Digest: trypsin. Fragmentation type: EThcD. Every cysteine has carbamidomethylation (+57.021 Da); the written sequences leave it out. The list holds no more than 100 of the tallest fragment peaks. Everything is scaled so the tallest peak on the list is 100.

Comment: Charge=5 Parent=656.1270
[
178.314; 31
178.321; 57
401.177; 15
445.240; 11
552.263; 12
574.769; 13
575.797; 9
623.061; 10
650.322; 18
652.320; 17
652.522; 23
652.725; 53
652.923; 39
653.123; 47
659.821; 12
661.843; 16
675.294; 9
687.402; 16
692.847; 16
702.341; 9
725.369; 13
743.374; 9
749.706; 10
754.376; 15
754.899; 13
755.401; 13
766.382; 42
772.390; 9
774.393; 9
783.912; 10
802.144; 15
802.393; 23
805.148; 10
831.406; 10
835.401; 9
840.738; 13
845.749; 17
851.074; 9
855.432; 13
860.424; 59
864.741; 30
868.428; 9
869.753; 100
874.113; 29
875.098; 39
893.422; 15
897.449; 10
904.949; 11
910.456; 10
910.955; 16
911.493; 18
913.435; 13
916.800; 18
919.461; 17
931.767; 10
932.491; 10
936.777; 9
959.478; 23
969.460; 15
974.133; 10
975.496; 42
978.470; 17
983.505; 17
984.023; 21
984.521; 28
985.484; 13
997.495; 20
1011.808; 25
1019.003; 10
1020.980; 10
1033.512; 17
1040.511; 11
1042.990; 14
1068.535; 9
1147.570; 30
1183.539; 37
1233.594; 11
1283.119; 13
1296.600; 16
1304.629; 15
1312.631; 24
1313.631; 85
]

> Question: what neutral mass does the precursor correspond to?
Evaluating 5 × (m/z − 1.00728) gives 3275.599 Da.

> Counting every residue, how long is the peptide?
The peptide has 29 residues.

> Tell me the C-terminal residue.
The residue is arginine (R).

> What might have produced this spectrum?
#1 KVEIAESGDSSFIKGDQM[Oxidation]ELTHVLVENER (confidence 90%)

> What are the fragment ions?
| m/z | ion |
|---|---|
| 869.753 | y23+++ |
| 652.725 | parent-NH3^5 |
| 653.123 | parent-NH3^5 2nd isotope |
| 766.382 | b15-NH3++ |
| 652.923 | parent-NH3^5 isotope |
| 1011.808 | z27+++ |
| 652.522 | parent-H2O^5 |
| 959.478 | c26+++ |
| 997.495 | c27+++ |
| 978.470 | c18++ |
| 845.749 | c23+++ |
| 1033.512 | c10 |
| 661.843 | z11++ |
| 687.402 | c6 |
| 754.376 | y19+++ |
| 401.177 | y3-NH3 |
| 893.422 | y15++ |
| 1042.990 | c19++ |
| 755.401 | c14++ isotope |
| 725.369 | y18+++ |
| 754.899 | c14++ |
| 840.738 | y22+++ |
| 552.263 | b11++ |
| 904.949 | c17++ |
| 1040.511 | c28+++ |
| 974.133 | y26+++ |
| 743.374 | z6 |
| 835.401 | z22+++ |

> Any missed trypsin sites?
Yes: after K1 and K14 (2 in all).

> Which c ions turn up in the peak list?
c6, c10, c14, c17, c18, c19, c23, c26, c27 and c28.

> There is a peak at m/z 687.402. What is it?
The peak at m/z 687.402 belongs to c6, i.e. the first 6 residues (KVEIAE), charge 1+.

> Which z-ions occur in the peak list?
z6, z11, z22 and z27.